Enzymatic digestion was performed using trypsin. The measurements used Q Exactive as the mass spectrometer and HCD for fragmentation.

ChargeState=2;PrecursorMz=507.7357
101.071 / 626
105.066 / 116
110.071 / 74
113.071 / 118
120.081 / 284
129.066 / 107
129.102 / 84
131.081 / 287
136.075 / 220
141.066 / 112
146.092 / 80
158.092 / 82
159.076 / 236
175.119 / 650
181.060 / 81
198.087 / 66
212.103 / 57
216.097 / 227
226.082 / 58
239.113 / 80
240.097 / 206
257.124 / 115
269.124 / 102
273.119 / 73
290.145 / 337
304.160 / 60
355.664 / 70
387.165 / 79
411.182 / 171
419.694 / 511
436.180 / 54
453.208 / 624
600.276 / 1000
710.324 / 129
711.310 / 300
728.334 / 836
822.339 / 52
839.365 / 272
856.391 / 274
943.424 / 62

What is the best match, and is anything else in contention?
ASQQFYDR (99%)

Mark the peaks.
101.07 -> immonium Q; 120.08 -> immonium F; 131.08 -> a2; 136.08 -> immonium Y; 141.07 -> b2-H2O; 158.09 -> y1-NH3; 159.08 -> b2; 175.12 -> y1; 198.09 -> SQ-H2O internal; 216.10 -> SQ internal; 257.12 -> QQ internal; 269.12 -> b3-H2O; 273.12 -> y2-NH3; 290.15 -> y2; 355.66 -> y5-H2O++; 419.69 -> y6-H2O++; 436.18 -> y3-NH3; 453.21 -> y3; 600.28 -> y4; 710.32 -> y5-H2O; 711.31 -> y5-NH3; 728.33 -> y5; 822.34 -> b7-H2O; 839.37 -> y6-NH3; 856.39 -> y6; 943.42 -> y7

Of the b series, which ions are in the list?
b2.

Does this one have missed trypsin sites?
No missed cleavages.

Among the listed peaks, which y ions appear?
y1, y2, y3, y4, y5, y6 and y7.

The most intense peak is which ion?
That peak, m/z 600.276, is y4: the last 4 residues (FYDR), charge 1+.